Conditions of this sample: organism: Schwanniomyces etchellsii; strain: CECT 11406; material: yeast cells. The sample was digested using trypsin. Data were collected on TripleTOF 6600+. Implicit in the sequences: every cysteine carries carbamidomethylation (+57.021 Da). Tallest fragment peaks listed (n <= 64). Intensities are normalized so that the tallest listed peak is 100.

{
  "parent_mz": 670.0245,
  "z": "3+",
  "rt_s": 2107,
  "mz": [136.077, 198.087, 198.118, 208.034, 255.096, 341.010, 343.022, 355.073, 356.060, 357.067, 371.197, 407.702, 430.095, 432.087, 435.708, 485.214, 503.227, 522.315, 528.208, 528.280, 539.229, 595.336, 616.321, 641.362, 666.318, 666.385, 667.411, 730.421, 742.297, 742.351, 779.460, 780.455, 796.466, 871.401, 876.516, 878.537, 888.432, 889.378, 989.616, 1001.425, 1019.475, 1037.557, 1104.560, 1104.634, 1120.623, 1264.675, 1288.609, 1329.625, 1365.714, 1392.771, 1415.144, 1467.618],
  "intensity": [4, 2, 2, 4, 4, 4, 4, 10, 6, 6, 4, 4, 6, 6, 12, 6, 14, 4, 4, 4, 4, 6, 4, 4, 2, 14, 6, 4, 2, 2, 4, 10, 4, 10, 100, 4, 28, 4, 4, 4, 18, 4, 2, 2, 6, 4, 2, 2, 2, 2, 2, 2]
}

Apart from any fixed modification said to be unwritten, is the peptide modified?
Modifications to report: none.

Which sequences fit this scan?
CQTLIQSGMLPLAYTLAK 0.99

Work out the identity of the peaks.
imm Y 136.077, b4-H2O 485.214, b4 503.227, y5 595.336, b5 616.321, y6 666.385, y7 779.460, b8-NH3 871.401, y8 876.516, b8 888.432, y9 989.616, b9 1019.475, y10 1120.623, y12 1264.675, y13 1392.771

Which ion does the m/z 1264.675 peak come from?
Ion y12 is the peak at m/z 1264.675: the last 12 residues (SGMLPLAYTLAK), charge 1+.

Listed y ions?
y5, y6, y7, y8, y9, y10, y12 and y13.